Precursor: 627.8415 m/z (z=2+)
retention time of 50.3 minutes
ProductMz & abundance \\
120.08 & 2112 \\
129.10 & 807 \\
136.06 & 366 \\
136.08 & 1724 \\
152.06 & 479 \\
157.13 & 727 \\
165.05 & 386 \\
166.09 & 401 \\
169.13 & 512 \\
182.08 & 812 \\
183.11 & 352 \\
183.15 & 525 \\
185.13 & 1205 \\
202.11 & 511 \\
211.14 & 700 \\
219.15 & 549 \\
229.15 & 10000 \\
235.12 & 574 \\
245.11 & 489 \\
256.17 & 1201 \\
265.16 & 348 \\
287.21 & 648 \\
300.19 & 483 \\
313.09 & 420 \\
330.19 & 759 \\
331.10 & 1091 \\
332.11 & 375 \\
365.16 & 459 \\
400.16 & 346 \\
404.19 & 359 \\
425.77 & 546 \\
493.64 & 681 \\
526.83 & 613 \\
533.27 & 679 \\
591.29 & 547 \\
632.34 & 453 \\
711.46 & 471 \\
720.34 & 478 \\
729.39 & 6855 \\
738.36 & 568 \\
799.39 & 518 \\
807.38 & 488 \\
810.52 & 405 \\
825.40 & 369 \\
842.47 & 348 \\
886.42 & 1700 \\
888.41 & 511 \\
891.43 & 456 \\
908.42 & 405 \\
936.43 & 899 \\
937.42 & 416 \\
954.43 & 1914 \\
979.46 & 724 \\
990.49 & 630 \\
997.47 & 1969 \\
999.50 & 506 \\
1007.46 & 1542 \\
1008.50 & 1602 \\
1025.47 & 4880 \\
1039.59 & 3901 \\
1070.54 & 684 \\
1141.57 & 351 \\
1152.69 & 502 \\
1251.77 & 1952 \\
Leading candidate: IAALSTLDNHSL, probability 90%
Modifications: none
Chemical formula: C54H91N15O19
Monoisotopic mass: 1253.6616 Da
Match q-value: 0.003
Protein match: Secretory carrier-associated membrane protein 2 (SCAMP2, O15127)
Location: 248-259
Species: Homo sapiens
Residues the ladder does not order: T6-L12
Fragment ions:
* 157.13 = a2
* 185.13 = b2
* 256.17 = b3
* 799.39 = y7
* 886.42 = y8
* 999.50 = y9
* 1070.54 = y10
* 1141.57 = y11

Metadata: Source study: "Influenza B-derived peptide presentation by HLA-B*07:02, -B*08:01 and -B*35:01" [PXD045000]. In terms of species, the sample is from Homo sapiens. Experimental condition: strain: C1R.B*35:01; material: B-lymphoblastoid cells; genotype: transfected with HLA-B*35:01; treatment: uninfected; extract: HLA class I peptides immunopurified with W6/32 antibody; fraction: pool 1. There was no protease digestion in this experiment. MS/MS acquired on Q Exactive.